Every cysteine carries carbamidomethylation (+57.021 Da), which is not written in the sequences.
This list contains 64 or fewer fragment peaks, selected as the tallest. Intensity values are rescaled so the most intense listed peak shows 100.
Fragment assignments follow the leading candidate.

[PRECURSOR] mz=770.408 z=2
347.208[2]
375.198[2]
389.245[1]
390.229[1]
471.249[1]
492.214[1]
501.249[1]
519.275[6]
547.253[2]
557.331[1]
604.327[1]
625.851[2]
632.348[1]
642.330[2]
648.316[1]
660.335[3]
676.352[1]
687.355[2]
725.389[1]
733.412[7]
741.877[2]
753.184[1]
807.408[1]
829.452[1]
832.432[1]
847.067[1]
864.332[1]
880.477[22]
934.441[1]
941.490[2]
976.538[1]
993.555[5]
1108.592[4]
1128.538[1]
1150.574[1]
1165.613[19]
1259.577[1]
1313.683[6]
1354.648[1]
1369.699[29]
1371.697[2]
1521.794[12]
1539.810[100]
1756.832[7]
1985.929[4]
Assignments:
390.23: y4
519.28: y5
733.41: y6
880.48: y7
993.56: y8
1108.59: y9
1165.61: y10
1369.70: y12
375.20: b4
547.25: b6
660.34: b7
807.41: b8
1150.57: b10
976.54: y8-NH3
676.35: y12-H2O++
642.33: b7-H2O
347.21: a4
1539.81: p
Proposed peptide: GIGFGDIFK(hib)EGSVK (prob. 90%)
Modified residues: hydroxyisobutyrylation on K9
Formula: C71H110N16O22
Theoretical neutral mass: 1538.7981 Da
Backbone bonds with an ion: 8 of 13
Protein match: CD2-associated protein (Cd2ap, Q9JLQ0)
Measured neutral mass: 1538.801 Da
Residues the ladder does not order: G1-I2, G3-F4, G11-K14

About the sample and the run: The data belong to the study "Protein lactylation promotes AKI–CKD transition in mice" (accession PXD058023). The specimen is from Mus musculus. Experimental condition: material: kidney. Digestion enzyme: trypsin. MS/MS acquired on timsTOF Pro. Charge deconvolution was applied to those fragments whose charge was readable.